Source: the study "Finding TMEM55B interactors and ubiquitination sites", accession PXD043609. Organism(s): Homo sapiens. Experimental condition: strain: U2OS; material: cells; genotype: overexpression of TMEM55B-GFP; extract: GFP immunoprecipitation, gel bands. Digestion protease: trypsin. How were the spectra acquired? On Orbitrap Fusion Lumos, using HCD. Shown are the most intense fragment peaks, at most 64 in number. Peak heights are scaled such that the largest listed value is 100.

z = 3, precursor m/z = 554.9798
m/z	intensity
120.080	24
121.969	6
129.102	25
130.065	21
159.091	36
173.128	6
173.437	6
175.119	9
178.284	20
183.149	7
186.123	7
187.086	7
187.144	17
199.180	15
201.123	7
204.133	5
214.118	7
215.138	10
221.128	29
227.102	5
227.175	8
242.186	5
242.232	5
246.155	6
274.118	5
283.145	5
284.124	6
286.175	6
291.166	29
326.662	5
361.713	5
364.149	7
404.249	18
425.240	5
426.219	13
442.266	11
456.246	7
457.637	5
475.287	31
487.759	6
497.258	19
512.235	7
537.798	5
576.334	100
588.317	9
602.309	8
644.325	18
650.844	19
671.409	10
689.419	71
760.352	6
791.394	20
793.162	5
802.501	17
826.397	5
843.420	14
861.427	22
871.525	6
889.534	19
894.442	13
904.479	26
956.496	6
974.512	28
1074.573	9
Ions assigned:
y1-H2O	129.102
W immonium	159.091
internal-SL-CO	173.128
y2-H2O	186.123
internal-LT-CO	187.144
internal-LL-CO	199.180
internal-SL	201.123
y2	204.133
internal-LT	215.138
internal-LL	227.175
b2	242.186
internal-WS	274.118
internal-LTA	286.175
y3	291.166
y4	404.249
y5	475.287
b8++	487.759
y6	576.334
b5	588.317
y7-H2O	671.409
y7	689.419
y8	802.501
b7-H2O	843.420
b7	861.427
y9-H2O	871.525
y9	889.534
b8-H2O	956.496
b8	974.512
Best hit: LKQSMWSLLTALSGK, probability 99%
Molecular formula: C75H127N19O21S; Monoisotopic mass: 1661.9175 Da; Precursor error: +0.1 ppm; Intensity explained: 58%; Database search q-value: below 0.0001; Stretches of unproven order: L1-K2, Q3-M5, G14-K15